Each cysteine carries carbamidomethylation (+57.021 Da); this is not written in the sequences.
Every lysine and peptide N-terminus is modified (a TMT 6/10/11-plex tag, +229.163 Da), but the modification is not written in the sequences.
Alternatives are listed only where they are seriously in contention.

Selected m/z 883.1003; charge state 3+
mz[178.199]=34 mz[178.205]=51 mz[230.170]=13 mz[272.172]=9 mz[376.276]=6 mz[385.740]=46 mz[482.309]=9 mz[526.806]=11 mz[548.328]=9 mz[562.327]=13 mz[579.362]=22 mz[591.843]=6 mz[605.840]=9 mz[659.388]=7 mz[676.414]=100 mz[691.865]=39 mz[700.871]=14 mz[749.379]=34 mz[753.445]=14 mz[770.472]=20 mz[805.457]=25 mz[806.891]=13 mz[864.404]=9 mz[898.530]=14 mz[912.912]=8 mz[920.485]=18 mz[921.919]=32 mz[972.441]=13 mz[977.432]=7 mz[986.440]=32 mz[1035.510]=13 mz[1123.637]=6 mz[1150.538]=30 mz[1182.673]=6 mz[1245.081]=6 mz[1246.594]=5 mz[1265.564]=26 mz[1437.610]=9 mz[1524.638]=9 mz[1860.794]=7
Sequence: IVRGDQPGASGDN[Deamidated]DDDEPPPLPR
Chance of being right: 0.99
Elemental formula: C108[13C]4H176N31[15N]O42; Precursor error: +2.5 ppm; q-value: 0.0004; Protein match: Membrane-associated progesterone receptor component 1 (Pgrmc1, O55022); Protein positions: 45-67; Species: Mus musculus; Residues the ladder does not order: I1-D5, P7-G8, G11-D12, P20-L21, P22-R23
Fragment assignments:
mz[178.199]=34(unassigned) mz[178.205]=51(unassigned) mz[230.170]=13(intact tag) mz[272.172]=9(y2) mz[376.276]=6(unassigned) mz[385.740]=46(b5++) mz[482.309]=9(y4) mz[526.806]=11(b8++) mz[548.328]=9(unassigned) mz[562.327]=13(b9++) mz[579.362]=22(y5) mz[591.843]=6(unassigned) mz[605.840]=9(b10++) mz[659.388]=7(y6-NH3) mz[676.414]=100(y6) mz[691.865]=39(b12++) mz[700.871]=14(unassigned) mz[749.379]=34(b13++) mz[753.445]=14(b5-NH3) mz[770.472]=20(b5) mz[805.457]=25(y7) mz[806.891]=13(b14++) mz[864.404]=9(b15++) mz[898.530]=14(b6) mz[912.912]=8(b16-H2O++) mz[920.485]=18(y8) mz[921.919]=32(b16++) mz[972.441]=13(unassigned) mz[977.432]=7(b17-H2O++) mz[986.440]=32(b17++) mz[1035.510]=13(y9) mz[1123.637]=6(b9) mz[1150.538]=30(y10) mz[1182.673]=6(unassigned) mz[1245.081]=6(unassigned) mz[1246.594]=5(unassigned) mz[1265.564]=26(y11) mz[1437.610]=9(y13) mz[1524.638]=9(y14) mz[1860.794]=7(y18-NH3)

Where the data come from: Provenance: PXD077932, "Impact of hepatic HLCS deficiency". Sampled organism(s): Mus musculus. Sample conditions: run type: fraction series; material: liver; genotype: Hlcs floxed; time: 24 h fasted; tmt mix: eGFP-injected control and iCre-injected Hlcs liver knockout; fraction: 9. Digested with trypsin. Instrument = Orbitrap Fusion Lumos; fragmentation = HCD.